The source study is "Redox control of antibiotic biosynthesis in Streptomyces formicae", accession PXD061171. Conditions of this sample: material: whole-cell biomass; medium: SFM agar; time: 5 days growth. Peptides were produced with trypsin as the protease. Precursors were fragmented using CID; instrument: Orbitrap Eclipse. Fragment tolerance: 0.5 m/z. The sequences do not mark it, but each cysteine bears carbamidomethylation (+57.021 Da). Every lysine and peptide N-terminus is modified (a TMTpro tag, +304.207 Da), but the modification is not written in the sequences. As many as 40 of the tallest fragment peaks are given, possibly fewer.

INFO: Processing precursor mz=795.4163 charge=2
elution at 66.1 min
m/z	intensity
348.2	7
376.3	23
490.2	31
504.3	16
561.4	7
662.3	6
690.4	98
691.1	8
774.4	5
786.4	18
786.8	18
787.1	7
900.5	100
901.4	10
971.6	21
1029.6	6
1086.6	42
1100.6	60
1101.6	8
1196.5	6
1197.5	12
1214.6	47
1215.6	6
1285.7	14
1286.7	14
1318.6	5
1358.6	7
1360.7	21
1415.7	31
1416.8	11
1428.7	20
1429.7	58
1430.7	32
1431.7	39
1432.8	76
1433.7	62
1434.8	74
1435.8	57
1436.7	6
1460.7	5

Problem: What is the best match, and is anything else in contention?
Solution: AQGEPLAEWER
Confidence in the match: very high

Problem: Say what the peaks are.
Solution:
m/z 348.2: a1
m/z 376.3: b1
m/z 490.2: y3
m/z 504.3: b2
m/z 561.4: b3
m/z 662.3: a4
m/z 690.4: b4 or y5
m/z 787.1: precursor-NH3++
m/z 900.5: y7
m/z 901.4: y7 M+1
m/z 971.6: b7
m/z 1029.6: y8
m/z 1086.6: y9
m/z 1100.6: b8
m/z 1101.6: b8 M+1
m/z 1196.5: y10-H2O
m/z 1197.5: y10-NH3
m/z 1214.6: y10
m/z 1215.6: y10 M+1
m/z 1286.7: b9
m/z 1415.7: b10
m/z 1416.8: b10 M+1